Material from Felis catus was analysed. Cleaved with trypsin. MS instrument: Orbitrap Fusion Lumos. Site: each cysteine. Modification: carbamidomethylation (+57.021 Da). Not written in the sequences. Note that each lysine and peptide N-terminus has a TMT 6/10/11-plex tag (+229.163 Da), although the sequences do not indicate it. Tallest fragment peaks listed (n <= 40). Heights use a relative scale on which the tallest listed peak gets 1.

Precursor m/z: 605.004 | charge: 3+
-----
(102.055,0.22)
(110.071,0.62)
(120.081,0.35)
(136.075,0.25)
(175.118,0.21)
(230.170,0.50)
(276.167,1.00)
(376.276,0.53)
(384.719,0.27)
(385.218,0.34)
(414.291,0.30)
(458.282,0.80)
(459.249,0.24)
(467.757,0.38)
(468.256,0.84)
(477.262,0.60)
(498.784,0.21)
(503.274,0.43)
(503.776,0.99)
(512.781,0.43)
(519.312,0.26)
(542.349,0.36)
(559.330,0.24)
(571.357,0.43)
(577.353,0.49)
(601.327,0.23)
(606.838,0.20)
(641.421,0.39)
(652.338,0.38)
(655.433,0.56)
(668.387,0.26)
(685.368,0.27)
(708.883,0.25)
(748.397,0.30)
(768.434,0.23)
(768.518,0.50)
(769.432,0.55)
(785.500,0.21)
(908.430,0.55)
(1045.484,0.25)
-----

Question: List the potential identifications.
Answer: ALQLLHCFPLDTR
Posterior probability: 0.99

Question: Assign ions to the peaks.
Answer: {"276.167": "y2", "110.071": "imm H", "655.433": "b4", "908.430": "y7", "768.518": "b5", "230.170": "intact tag", "542.349": "b3", "120.081": "imm F", "748.397": "y6", "414.291": "b2", "1045.484": "y8", "601.327": "y5", "175.118": "y1", "606.838": "b8^2"}

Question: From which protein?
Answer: Ubiquitin-activating enzyme E1 C-terminal domain-containing protein (UBA6, A0ABI7XLC8), residues 715 to 727.

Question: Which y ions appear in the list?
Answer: y1, y2, y5, y6, y7 and y8.

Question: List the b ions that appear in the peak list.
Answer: b2, b3, b4, b5 and b8.